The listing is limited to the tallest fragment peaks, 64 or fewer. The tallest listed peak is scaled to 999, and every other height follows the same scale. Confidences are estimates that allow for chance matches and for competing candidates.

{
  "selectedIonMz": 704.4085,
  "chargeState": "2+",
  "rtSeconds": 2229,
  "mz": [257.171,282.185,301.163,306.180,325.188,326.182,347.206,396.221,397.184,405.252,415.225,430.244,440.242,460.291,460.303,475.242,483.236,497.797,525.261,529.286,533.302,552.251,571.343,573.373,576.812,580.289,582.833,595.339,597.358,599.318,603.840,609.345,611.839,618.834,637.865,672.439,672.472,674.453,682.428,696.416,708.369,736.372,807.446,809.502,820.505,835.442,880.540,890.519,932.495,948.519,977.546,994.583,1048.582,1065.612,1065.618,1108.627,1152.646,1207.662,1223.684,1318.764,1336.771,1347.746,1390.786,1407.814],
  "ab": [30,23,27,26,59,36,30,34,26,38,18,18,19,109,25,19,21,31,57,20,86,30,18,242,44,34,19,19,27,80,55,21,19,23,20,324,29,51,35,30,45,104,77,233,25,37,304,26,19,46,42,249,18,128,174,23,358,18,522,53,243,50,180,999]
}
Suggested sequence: ALASANAHVIITAR
Estimated confidence: near certain, 99%
Modified residues: none
Formula: C61H106N20O18
Calculated mass: 1406.7994 Da
Precursor mass error: +2.2 ppm
Bond coverage: 11 of 13
Measured neutral mass: 1406.802 Da
Residues whose order the peaks leave open: T12-R14
Fragment ions: b4-H2O (325.188); y3 (347.206); b5-H2O (396.221); y7^2+ (405.252); y4 (460.291); y9^2+ (497.797); y10^2+ (533.302); y5 (573.373); b7 (599.318); y12-NH3^2+ (603.840); y6 (672.439); b8 (736.372); a9 (807.446); y7 (809.502); b9 (835.442); y8 (880.540); b10 (948.519); y9-NH3 (977.546); y9 (994.583); y10-NH3 (1048.582); y10 (1065.618); y11 (1152.646); y12 (1223.684); y13-H2O (1318.764); y13 (1336.771); precursor (1407.814)

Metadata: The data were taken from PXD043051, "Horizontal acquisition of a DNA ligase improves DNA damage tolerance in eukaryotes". Biological source: Adineta vaga. Recorded for this sample: material: whole animal soluble protein extract. The proteins were cleaved with trypsin. Tandem mass spectra were obtained on timsTOF Pro.